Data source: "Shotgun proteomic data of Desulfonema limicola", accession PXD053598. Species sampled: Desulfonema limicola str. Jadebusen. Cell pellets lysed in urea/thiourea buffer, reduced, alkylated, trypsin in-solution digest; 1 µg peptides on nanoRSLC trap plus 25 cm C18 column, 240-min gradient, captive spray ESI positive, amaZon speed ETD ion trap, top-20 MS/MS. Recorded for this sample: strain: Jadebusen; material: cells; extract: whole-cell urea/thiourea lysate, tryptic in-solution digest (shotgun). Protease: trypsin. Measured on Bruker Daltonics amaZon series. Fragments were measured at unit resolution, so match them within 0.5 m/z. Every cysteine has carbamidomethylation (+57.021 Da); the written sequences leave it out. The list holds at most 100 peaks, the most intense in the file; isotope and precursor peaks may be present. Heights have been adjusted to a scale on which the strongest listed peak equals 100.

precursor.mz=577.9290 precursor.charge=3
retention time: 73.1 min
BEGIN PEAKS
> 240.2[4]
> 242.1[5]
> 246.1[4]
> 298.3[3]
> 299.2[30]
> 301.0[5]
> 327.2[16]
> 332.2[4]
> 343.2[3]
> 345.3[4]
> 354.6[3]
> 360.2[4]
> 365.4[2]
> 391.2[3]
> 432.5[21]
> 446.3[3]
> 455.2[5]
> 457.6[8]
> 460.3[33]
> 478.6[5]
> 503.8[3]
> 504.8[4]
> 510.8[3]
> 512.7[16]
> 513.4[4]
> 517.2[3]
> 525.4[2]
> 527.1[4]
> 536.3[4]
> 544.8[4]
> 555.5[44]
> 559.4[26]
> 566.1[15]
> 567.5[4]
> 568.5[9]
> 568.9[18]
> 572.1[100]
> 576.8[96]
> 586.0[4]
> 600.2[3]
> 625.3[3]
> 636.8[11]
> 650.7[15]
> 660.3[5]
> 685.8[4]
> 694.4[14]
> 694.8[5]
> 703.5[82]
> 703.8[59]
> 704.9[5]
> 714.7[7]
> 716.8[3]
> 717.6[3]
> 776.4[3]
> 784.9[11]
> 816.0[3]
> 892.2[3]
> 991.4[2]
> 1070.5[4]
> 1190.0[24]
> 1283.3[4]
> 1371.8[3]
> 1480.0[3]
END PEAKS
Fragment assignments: 298.3 y5++, 299.2 a2+, 327.2 b2+, 345.3 y3+, 432.5 y4+, 455.2 b7++, 512.7 b8++, 525.4 b4-H2O+, 572.1 precursor-H2O+++, 650.7 b10++ or y11-H2O++, 660.3 y11++, 694.4 b11++, 703.5 y12++, 784.9 y13++, 1190.0 y10+
Candidate sequences:
1. YYSENHDDLYSGLR - confident
Modified residues: none
Formula: C76H106N20O27
Monoisotopic mass: 1730.7536 Da
Error: +6.7 ppm
Share of listed intensity explained: 43%
Bonds covered: 9 of 13
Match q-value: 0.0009
Organism: Desulfonema limicola